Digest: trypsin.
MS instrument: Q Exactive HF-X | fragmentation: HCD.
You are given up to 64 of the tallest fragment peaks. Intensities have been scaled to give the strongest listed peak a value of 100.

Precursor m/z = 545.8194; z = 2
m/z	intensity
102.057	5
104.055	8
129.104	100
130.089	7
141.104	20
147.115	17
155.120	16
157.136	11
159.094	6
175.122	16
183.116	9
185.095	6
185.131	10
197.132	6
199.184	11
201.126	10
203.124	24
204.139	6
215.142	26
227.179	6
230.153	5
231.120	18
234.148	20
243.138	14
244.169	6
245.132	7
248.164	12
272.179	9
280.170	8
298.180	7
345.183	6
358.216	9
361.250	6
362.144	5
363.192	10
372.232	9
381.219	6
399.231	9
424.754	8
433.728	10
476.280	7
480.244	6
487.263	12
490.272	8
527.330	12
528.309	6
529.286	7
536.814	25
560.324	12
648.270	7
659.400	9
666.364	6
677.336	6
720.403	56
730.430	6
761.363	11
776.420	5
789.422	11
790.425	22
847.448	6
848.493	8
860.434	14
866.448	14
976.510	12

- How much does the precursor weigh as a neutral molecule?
  1089.624 Da [(m/z − 1.00728) × 2].

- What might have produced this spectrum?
  ELKPFLESK
Reliability: 0.99
Also possible: none

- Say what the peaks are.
  102.057 [a1]; 129.104 [y1-H2O]; 130.089 [y1-NH3]; 147.115 [y1]; 215.142 [a2]; 234.148 [y2]; 243.138 [b2]; 345.183 [y3-H2O]; 358.216 [internal PFL]; 363.192 [y3]; 424.754 [y7^2+]; 476.280 [y4]; 487.263 [internal PFLE]; 536.814 [p-H2O^2+]; 720.403 [y6]; 848.493 [y7]

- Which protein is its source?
  Protein DltD (dltD, A0A7Z8CYP8, Carnobacterium divergens), residues 384 to 392.

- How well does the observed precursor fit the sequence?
  Calc. m/z 545.8108, error +15.8 ppm.

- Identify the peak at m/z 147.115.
  m/z 147.115 corresponds to y1, i.e. the last residue (K), charge 1+.